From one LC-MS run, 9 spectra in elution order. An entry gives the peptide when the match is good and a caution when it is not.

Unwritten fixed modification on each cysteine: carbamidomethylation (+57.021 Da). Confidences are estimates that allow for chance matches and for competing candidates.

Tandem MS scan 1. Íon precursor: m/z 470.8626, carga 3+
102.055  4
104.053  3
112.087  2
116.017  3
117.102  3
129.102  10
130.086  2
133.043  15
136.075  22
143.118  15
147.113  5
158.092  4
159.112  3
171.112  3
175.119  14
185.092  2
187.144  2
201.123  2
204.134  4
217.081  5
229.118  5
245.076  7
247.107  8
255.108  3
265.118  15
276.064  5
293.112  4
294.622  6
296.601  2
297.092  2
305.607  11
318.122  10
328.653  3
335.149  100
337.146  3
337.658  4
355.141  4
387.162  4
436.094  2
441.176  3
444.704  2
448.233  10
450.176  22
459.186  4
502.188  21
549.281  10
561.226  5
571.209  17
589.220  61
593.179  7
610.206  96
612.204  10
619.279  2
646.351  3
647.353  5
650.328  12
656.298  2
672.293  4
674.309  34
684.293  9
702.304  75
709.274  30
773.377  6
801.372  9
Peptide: DRDDSLVCDCR 99%
Calculated monoisotopic mass: 1409.5664 Da
Backbone bonds with an ion: 8 of 10
Order not fixed by the main ion series: D1-D3
Fragment matches:
102.055  4 ?
104.053  3 ?
112.087  2 imm R-NH3
116.017  3 ?
117.102  3 ?
129.102  10 ?
130.086  2 ?
133.043  15 imm C(cam)
136.075  22 ?
143.118  15 ?
147.113  5 ?
158.092  4 y1-NH3
159.112  3 ?
171.112  3 ?
175.119  14 y1
185.092  2 ?
187.144  2 ?
201.123  2 internal-SL
204.134  4 ?
217.081  5 ?
229.118  5 ?
245.076  7 ?
247.107  8 ?
255.108  3 b2-NH3
265.118  15 ?
276.064  5 internal-CD
293.112  4 ?
294.622  6 ?
296.601  2 y4-H2O++
297.092  2 y4-NH3++
305.607  11 y4++
318.122  10 y2-NH3
328.653  3 ?
335.149  100 y2
337.146  3 ?
337.658  4 ?
355.141  4 y5++
387.162  4 b3
436.094  2 internal-CDC
441.176  3 ?
444.704  2 ?
448.233  10 ?
450.176  22 y3
459.186  4 ?
502.188  21 b4
549.281  10 ?
561.226  5 y9-H2O++
571.209  17 b5-H2O
589.220  61 b5
593.179  7 y4-NH3
610.206  96 y4
612.204  10 ?
619.279  2 ?
646.351  3 ?
647.353  5 ?
650.328  12 ?
656.298  2 ?
672.293  4 ?
674.309  34 a6
684.293  9 b6-H2O
702.304  75 b6
709.274  30 y5
773.377  6 a7
801.372  9 b7

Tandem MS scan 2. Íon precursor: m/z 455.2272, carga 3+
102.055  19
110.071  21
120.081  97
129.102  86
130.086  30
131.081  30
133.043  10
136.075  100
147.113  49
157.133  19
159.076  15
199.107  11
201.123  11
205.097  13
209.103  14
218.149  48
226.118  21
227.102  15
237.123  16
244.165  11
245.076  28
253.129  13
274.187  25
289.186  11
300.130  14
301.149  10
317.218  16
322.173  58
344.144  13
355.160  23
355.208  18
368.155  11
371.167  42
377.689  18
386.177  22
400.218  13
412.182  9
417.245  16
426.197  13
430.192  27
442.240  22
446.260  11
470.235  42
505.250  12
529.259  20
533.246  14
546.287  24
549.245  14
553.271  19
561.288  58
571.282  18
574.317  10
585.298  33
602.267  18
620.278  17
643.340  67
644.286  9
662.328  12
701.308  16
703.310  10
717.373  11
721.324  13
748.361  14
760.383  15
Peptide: N[Deamidated]NRFSTPEQAAK 65%; alternatively NN[Deamidated]RFSTPEQAAK 25%
Same sequence; the site is what is uncertain.
Fragment matches (top candidate):
102.055  19 imm E
110.071  21 ?
120.081  97 imm F
129.102  86 y1-H2O
130.086  30 y1-NH3
131.081  30 ?
133.043  10 ?
136.075  100 ?
147.113  49 y1
157.133  19 ?
159.076  15 ?
199.107  11 ?
201.123  11 y2-NH3
205.097  13 ?
209.103  14 ?
218.149  48 y2
226.118  21 ?
227.102  15 ?
237.123  16 ?
244.165  11 ?
245.076  28 ?
253.129  13 ?
274.187  25 ?
289.186  11 y3
300.130  14 ?
301.149  10 ?
317.218  16 ?
322.173  58 y6++
344.144  13 ?
355.160  23 internal-PEQ
355.208  18 ?
368.155  11 ?
371.167  42 ?
377.689  18 ?
386.177  22 b3
400.218  13 y4-NH3
412.182  9 ?
417.245  16 y4
426.197  13 internal-PEQA
430.192  27 ?
442.240  22 ?
446.260  11 ?
470.235  42 ?
505.250  12 a4
529.259  20 y5-NH3
533.246  14 b4
546.287  24 y5
549.245  14 ?
553.271  19 ?
561.288  58 ?
571.282  18 ?
574.317  10 ?
585.298  33 ?
602.267  18 b5-H2O
620.278  17 b5
643.340  67 y6
644.286  9 ?
662.328  12 ?
701.308  16 ?
703.310  10 b6-H2O
717.373  11 ?
721.324  13 b6
748.361  14 ?
760.383  15 ?

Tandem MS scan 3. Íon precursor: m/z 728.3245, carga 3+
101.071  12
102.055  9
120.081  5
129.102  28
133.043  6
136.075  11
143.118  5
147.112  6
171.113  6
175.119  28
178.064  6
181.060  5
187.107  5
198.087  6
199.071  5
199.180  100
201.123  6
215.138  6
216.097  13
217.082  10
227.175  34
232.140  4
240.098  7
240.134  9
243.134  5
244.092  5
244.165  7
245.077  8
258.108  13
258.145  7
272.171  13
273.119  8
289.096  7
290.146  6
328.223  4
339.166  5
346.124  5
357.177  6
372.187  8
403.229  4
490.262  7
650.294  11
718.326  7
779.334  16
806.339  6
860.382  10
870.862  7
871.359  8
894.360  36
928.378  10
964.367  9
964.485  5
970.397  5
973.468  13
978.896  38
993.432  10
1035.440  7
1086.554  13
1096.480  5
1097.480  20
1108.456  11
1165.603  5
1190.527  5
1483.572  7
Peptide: LLTDEKSCQDVDECSLDR 99%
Calculated monoisotopic mass: 2181.9518 Da
Backbone bonds with an ion: 15 of 17
Order not fixed by the main ion series: S7-Q9
Fragment matches:
101.071  12 imm Q
102.055  9 imm E
120.081  5 ?
129.102  28 ?
133.043  6 imm C(cam)
136.075  11 ?
143.118  5 ?
147.112  6 ?
171.113  6 ?
175.119  28 y1
178.064  6 ?
181.060  5 ?
187.107  5 ?
198.087  6 ?
199.071  5 internal-TD-H2O
199.180  100 a2
201.123  6 internal-SL
215.138  6 internal-LT
216.097  13 internal-QD-CO
217.082  10 internal-TD
227.175  34 b2
232.140  4 ?
240.098  7 ?
240.134  9 internal-EK-H2O
243.134  5 ?
244.092  5 internal-QD
244.165  7 ?
245.077  8 internal-DE
258.108  13 ?
258.145  7 internal-EK
272.171  13 ?
273.119  8 y2-NH3
289.096  7 internal-CQ
290.146  6 y2
328.223  4 b3
339.166  5 ?
346.124  5 internal-TDE
357.177  6 ?
372.187  8 ?
403.229  4 y3
490.262  7 y4
650.294  11 y5
718.326  7 ?
779.334  16 y6
806.339  6 y13++
860.382  10 ?
870.862  7 y14++
871.359  8 y14++ isotope
894.360  36 y7
928.378  10 y15++
964.367  9 ?
964.485  5 ?
970.397  5 ?
973.468  13 ?
978.896  38 y16++
993.432  10 y8
1035.440  7 y17++
1086.554  13 ?
1096.480  5 ?
1097.480  20 ?
1108.456  11 y9
1165.603  5 ?
1190.527  5 b10
1483.572  7 y12

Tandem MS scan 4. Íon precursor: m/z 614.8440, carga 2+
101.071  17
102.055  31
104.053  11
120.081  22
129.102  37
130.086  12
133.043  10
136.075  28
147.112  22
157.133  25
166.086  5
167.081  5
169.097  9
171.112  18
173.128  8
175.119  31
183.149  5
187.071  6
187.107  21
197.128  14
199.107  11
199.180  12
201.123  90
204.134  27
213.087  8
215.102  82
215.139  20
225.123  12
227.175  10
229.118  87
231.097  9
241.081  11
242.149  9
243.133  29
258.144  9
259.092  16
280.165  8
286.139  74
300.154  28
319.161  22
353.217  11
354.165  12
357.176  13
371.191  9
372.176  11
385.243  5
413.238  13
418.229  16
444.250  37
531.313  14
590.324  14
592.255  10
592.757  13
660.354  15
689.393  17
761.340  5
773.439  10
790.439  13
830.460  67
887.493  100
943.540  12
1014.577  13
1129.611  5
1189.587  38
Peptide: VDAIGLELVDGK 99%
Calculated monoisotopic mass: 1227.6711 Da
Backbone bonds with an ion: 11 of 11
Order not fixed by the main ion series: none
Fragment matches:
101.071  17 ?
102.055  31 imm E
104.053  11 ?
120.081  22 ?
129.102  37 y1-H2O
130.086  12 y1-NH3
133.043  10 ?
136.075  28 ?
147.112  22 y1
157.133  25 ?
166.086  5 ?
167.081  5 ?
169.097  9 ?
171.112  18 ?
173.128  8 ?
175.119  31 ?
183.149  5 ?
187.071  6 ?
187.107  21 a2
197.128  14 ?
199.107  11 ?
199.180  12 ?
201.123  90 ?
204.134  27 y2
213.087  8 ?
215.102  82 b2
215.139  20 ?
225.123  12 ?
227.175  10 ?
229.118  87 ?
231.097  9 ?
241.081  11 ?
242.149  9 internal-AIG
243.133  29 ?
258.144  9 a3
259.092  16 ?
280.165  8 ?
286.139  74 b3
300.154  28 internal-DAI
319.161  22 y3
353.217  11 ?
354.165  12 ?
357.176  13 internal-DAIG
371.191  9 ?
372.176  11 ?
385.243  5 ?
413.238  13 internal-IGLE
418.229  16 y4
444.250  37 ?
531.313  14 y5
590.324  14 ?
592.255  10 ?
592.757  13 ?
660.354  15 y6
689.393  17 ?
761.340  5 ?
773.439  10 y7
790.439  13 ?
830.460  67 y8
887.493  100 ?
943.540  12 y9
1014.577  13 y10
1129.611  5 y11
1189.587  38 ?

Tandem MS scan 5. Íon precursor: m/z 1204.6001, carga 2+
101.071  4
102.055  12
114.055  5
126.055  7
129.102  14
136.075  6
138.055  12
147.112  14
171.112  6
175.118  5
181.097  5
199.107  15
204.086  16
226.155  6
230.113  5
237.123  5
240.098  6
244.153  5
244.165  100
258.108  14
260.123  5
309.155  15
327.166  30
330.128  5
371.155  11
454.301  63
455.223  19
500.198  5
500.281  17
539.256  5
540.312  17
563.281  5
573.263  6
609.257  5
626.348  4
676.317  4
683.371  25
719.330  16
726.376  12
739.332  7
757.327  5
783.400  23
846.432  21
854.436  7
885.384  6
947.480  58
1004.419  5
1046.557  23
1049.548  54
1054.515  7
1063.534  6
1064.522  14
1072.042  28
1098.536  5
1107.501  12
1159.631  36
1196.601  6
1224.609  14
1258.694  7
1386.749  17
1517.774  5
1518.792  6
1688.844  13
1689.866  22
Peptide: YTPTQQGNMQVLVTYGGDPIPK at M+1 90%
Calculated monoisotopic mass: 2406.1889 Da
Backbone bonds with an ion: 13 of 21
Order not fixed by the main ion series: Y1-T2, P3-Q6, G7-M9, G17-D18, P19-I20
Fragment matches:
101.071  4 imm Q
102.055  12 ?
114.055  5 ?
126.055  7 ?
129.102  14 y1-H2O
136.075  6 imm Y
138.055  12 ?
147.112  14 y1
171.112  6 internal-TP-CO
175.118  5 ?
181.097  5 internal-TP-H2O
199.107  15 internal-TP
204.086  16 ?
226.155  6 y2-H2O
230.113  5 internal-TQ
237.123  5 a2
240.098  6 ?
244.153  5 ?
244.165  100 y2
258.108  14 ?
260.123  5 ?
309.155  15 internal-PTQ-H2O
327.166  30 internal-PTQ
330.128  5 ?
371.155  11 ?
454.301  63 y4
455.223  19 internal-PTQQ
500.198  5 ?
500.281  17 ?
539.256  5 ?
540.312  17 ?
563.281  5 ?
573.263  6 b5-H2O
609.257  5 ?
626.348  4 y6
676.317  4 ?
683.371  25 y7
719.330  16 b6
726.376  12 ?
739.332  7 ?
757.327  5 ?
783.400  23 ?
846.432  21 y8
854.436  7 ?
885.384  6 ?
947.480  58 y9
1004.419  5 b9-NH3
1046.557  23 y10
1049.548  54 ?
1054.515  7 ?
1063.534  6 y20-NH3++
1064.522  14 ?
1072.042  28 y20++
1098.536  5 ?
1107.501  12 ?
1159.631  36 y11
1196.601  6 ?
1224.609  14 ?
1258.694  7 y12
1386.749  17 y13
1517.774  5 ?
1518.792  6 ?
1688.844  13 y16
1689.866  22 ?

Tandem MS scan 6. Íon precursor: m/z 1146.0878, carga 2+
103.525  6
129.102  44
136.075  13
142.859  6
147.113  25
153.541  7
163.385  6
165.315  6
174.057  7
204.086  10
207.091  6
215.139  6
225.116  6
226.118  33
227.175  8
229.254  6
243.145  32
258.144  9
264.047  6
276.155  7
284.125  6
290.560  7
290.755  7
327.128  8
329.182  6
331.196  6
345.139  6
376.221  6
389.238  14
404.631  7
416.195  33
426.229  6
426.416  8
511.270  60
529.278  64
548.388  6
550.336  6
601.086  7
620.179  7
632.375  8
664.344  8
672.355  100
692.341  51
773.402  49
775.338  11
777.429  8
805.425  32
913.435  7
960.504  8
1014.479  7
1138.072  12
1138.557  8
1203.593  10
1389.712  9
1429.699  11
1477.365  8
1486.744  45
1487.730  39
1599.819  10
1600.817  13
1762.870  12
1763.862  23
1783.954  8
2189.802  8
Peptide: [Acetyl]-MNKLYIGNLNESVTPADLEK 99%
Calculated monoisotopic mass: 2290.1515 Da
Backbone bonds with an ion: 11 of 19
Order not fixed by the main ion series: N2-K3, N8-V13, P15-D17
Fragment matches:
103.525  6 ?
129.102  44 y1-H2O
136.075  13 imm Y
142.859  6 ?
147.113  25 y1
153.541  7 ?
163.385  6 ?
165.315  6 ?
174.057  7 b1
204.086  10 ?
207.091  6 ?
215.139  6 ?
225.116  6 ?
226.118  33 ?
227.175  8 ?
229.254  6 ?
243.145  32 internal-NK
258.144  9 y2-H2O
264.047  6 ?
276.155  7 y2
284.125  6 internal-PAD
290.560  7 ?
290.755  7 ?
327.128  8 ?
329.182  6 ?
331.196  6 ?
345.139  6 ?
376.221  6 ?
389.238  14 y3
404.631  7 ?
416.195  33 b3
426.229  6 ?
426.416  8 ?
511.270  60 b4-H2O
529.278  64 b4
548.388  6 ?
550.336  6 ?
601.086  7 ?
620.179  7 ?
632.375  8 ?
664.344  8 a5
672.355  100 y6
692.341  51 b5
773.402  49 y7
775.338  11 ?
777.429  8 a6
805.425  32 b6
913.435  7 ?
960.504  8 ?
1014.479  7 ?
1138.072  12 ?
1138.557  8 ?
1203.593  10 ?
1389.712  9 ?
1429.699  11 y13
1477.365  8 ?
1486.744  45 y14
1487.730  39 ?
1599.819  10 y15
1600.817  13 y15 isotope
1762.870  12 y16
1763.862  23 y16 isotope
1783.954  8 ?
2189.802  8 ?

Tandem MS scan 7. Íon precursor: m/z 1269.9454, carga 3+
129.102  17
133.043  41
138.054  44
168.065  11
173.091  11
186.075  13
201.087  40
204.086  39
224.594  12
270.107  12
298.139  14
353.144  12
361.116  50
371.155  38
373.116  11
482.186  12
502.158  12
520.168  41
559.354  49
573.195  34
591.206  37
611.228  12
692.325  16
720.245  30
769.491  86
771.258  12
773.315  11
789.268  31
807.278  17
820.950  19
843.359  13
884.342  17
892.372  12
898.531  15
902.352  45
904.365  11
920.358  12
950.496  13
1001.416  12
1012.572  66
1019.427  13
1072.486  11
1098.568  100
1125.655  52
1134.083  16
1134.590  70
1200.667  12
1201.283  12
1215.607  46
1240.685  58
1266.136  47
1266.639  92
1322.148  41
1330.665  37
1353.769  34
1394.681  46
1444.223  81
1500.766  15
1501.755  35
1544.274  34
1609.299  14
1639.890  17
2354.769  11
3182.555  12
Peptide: AECTEESIVEQTYAPAECVSQAIDINEPIGNLKK at M+1 90%
Calculated monoisotopic mass: 3805.8026 Da
Backbone bonds with an ion: 19 of 33
Order not fixed by the main ion series: A1-E2, T4-E5, E10-Q11, P15-V19, S20-A22, P28-I29, G30-K34
Fragment matches:
129.102  17 y1-H2O
133.043  41 imm C(cam)
138.054  44 ?
168.065  11 ?
173.091  11 a2
186.075  13 ?
201.087  40 b2
204.086  39 ?
224.594  12 ?
270.107  12 ?
298.139  14 internal-PAE
353.144  12 ?
361.116  50 b3
371.155  38 ?
373.116  11 ?
482.186  12 ?
502.158  12 ?
520.168  41 internal-ECTE
559.354  49 y5
573.195  34 b5-H2O
591.206  37 b5
611.228  12 ?
692.325  16 ?
720.245  30 b6
769.491  86 y7
771.258  12 ?
773.315  11 ?
789.268  31 b7-H2O
807.278  17 b7
820.950  19 ?
843.359  13 ?
884.342  17 ?
892.372  12 a8
898.531  15 y8
902.352  45 b8-H2O
904.365  11 ?
920.358  12 b8
950.496  13 ?
1001.416  12 b9-H2O
1012.572  66 y9
1019.427  13 b9
1072.486  11 ?
1098.568  100 y20++
1125.655  52 y10
1134.083  16 y21++
1134.590  70 y21++ isotope
1200.667  12 ?
1201.283  12 ?
1215.607  46 y22++
1240.685  58 y11
1266.136  47 y23++
1266.639  92 y23++ isotope
1322.148  41 ?
1330.665  37 ?
1353.769  34 y12
1394.681  46 y25++
1444.223  81 y26++
1500.766  15 y27++
1501.755  35 ?
1544.274  34 y28++
1609.299  14 ?
1639.890  17 y15
2354.769  11 ?
3182.555  12 ?

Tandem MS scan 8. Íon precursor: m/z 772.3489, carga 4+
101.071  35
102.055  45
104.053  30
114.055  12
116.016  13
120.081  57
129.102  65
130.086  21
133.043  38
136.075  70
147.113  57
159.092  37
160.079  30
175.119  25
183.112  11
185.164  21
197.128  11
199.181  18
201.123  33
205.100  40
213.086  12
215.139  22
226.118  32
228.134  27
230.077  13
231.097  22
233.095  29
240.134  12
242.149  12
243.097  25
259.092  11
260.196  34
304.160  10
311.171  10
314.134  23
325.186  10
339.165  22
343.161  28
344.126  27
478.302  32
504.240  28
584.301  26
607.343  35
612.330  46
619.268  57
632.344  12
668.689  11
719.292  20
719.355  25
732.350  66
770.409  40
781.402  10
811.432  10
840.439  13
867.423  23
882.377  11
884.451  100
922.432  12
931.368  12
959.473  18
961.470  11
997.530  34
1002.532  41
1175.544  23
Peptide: MTEEEVETVLAGHEDSNGCINYEAFLK at M+1 75%; alternatively MTEEEVETVLAGHEDSN[Deamidated]GCINYEAFLK 15%
The 1 Da shift has two readings: isotope or deamidation.
Fragment matches (top candidate):
101.071  35 ?
102.055  45 imm E
104.053  30 imm M
114.055  12 ?
116.016  13 ?
120.081  57 imm F
129.102  65 y1-H2O
130.086  21 y1-NH3
133.043  38 imm C(cam)
136.075  70 imm Y
147.113  57 y1
159.092  37 ?
160.079  30 ?
175.119  25 ?
183.112  11 ?
185.164  21 ?
197.128  11 ?
199.181  18 ?
201.123  33 ?
205.100  40 a2
213.086  12 ?
215.139  22 ?
226.118  32 ?
228.134  27 ?
230.077  13 ?
231.097  22 ?
233.095  29 b2
240.134  12 ?
242.149  12 internal-LAG
243.097  25 ?
259.092  11 ?
260.196  34 y2
304.160  10 ?
311.171  10 ?
314.134  23 ?
325.186  10 ?
339.165  22 ?
343.161  28 ?
344.126  27 b3-H2O
478.302  32 y4
504.240  28 ?
584.301  26 ?
607.343  35 y5
612.330  46 ?
619.268  57 ?
632.344  12 ?
668.689  11 ?
719.292  20 b6
719.355  25 ?
732.350  66 ?
770.409  40 y6
781.402  10 ?
811.432  10 ?
840.439  13 ?
867.423  23 y7-NH3
882.377  11 ?
884.451  100 y7
922.432  12 ?
931.368  12 b8-H2O
959.473  18 ?
961.470  11 ?
997.530  34 y8
1002.532  41 ?
1175.544  23 y21-NH3++

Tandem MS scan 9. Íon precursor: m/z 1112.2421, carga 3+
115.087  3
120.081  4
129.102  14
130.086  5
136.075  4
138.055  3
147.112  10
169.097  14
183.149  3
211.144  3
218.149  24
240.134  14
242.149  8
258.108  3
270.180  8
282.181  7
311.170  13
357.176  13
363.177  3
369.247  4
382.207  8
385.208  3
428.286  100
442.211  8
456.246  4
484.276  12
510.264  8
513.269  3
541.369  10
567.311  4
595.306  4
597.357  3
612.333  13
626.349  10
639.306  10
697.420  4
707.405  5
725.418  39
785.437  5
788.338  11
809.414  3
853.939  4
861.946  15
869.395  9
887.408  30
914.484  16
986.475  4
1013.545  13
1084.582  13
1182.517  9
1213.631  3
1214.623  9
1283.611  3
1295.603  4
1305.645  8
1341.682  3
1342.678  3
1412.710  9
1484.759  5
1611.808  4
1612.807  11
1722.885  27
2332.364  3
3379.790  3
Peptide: IQDVGLVPMGGVMSGAVPAAAAQEAVEEDIPIAK at M+1 90%
Calculated monoisotopic mass: 3332.6996 Da
Backbone bonds with an ion: 17 of 33
Order not fixed by the main ion series: I1-Q2, P8-V17, P18-A22, E28-D29, P31-I32
Fragment matches:
115.087  3 ?
120.081  4 ?
129.102  14 y1-H2O
130.086  5 y1-NH3
136.075  4 ?
138.055  3 ?
147.112  10 y1
169.097  14 internal-PA
183.149  3 internal-IP-CO
211.144  3 internal-IP
218.149  24 y2
240.134  14 internal-PAA
242.149  8 b2
258.108  3 internal-QE
270.180  8 internal-VGL
282.181  7 internal-PIA
311.170  13 internal-PAAA
357.176  13 b3
363.177  3 ?
369.247  4 internal-VGLV
382.207  8 internal-PAAAA
385.208  3 internal-DVGL
428.286  100 y4
442.211  8 internal-PMGGV
456.246  4 b4
484.276  12 ?
510.264  8 internal-PAAAAQ
513.269  3 b5
541.369  10 y5
567.311  4 ?
595.306  4 ?
597.357  3 ?
612.333  13 ?
626.349  10 b6
639.306  10 ?
697.420  4 a7
707.405  5 b7-H2O
725.418  39 b7
785.437  5 y7
788.338  11 ?
809.414  3 ?
853.939  4 ?
861.946  15 y17++
869.395  9 ?
887.408  30 ?
914.484  16 y8
986.475  4 ?
1013.545  13 y9
1084.582  13 y10
1182.517  9 ?
1213.631  3 y11
1214.623  9 ?
1283.611  3 ?
1295.603  4 ?
1305.645  8 ?
1341.682  3 y12
1342.678  3 y12 isotope
1412.710  9 ?
1484.759  5 ?
1611.808  4 b17
1612.807  11 b17 isotope
1722.885  27 y17
2332.364  3 ?
3379.790  3 ?

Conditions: organism=Homo sapiens. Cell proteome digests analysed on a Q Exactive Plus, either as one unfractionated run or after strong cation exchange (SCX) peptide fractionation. Sample conditions: method: strong cation exchange fractionation; extract: strong cation exchange peptide fraction; fraction: SCX fraction 3. For digestion, trypsin was used. Fragmentation method: HCD.